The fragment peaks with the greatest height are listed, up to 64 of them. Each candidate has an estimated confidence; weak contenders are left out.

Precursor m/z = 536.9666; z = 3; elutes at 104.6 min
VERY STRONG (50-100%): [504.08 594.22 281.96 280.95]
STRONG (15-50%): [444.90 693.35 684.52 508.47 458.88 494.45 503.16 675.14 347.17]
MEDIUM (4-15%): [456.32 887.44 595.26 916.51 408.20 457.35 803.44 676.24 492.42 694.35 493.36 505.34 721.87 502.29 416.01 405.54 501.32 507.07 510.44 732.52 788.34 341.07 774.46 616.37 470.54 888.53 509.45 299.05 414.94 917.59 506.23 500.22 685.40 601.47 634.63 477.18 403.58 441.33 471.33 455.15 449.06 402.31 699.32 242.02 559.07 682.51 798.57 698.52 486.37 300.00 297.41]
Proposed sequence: LKPFIGFLVADM[+15.9949]NK, probability 99%
Elemental formula: C76H121N17O19S; Calculated mass: 1607.8745 Da; Share of listed intensity explained: 34%; Order taken from the database: L1-K2, P3-F4, I5-G6, A10-D11, M12-K14
Peak labels: [(347.17, "y6(2+)"), (402.31, "b7(2+)"), (408.20, "y3"), (458.88, "b8(2+)"), (477.18, "y8(2+)"), (486.37, "b4"), (508.47, "b9(2+)"), (594.22, "y5"), (595.26, "y5 M+1"), (601.47, "b11(2+)"), (684.52, "y12(2+)"), (693.35, "y6"), (694.35, "y6 M+1"), (788.34, "y7-H2O"), (803.44, "b7"), (916.51, "b8"), (917.59, "b8 M+1")]

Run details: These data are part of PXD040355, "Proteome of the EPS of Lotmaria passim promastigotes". Sample details: organism: Lotmaria passim; material: extracellular polymeric substances with extracellular vesicles from promastigotes; time: late-log phase; extract: 100,000 x g ultracentrifugation pellet, in-gel trypsin digest. Protease for the digest: trypsin. MS instrument: LTQ Orbitrap Velos | fragmentation: CID. MS2 resolution: low (0.5 m/z tolerance).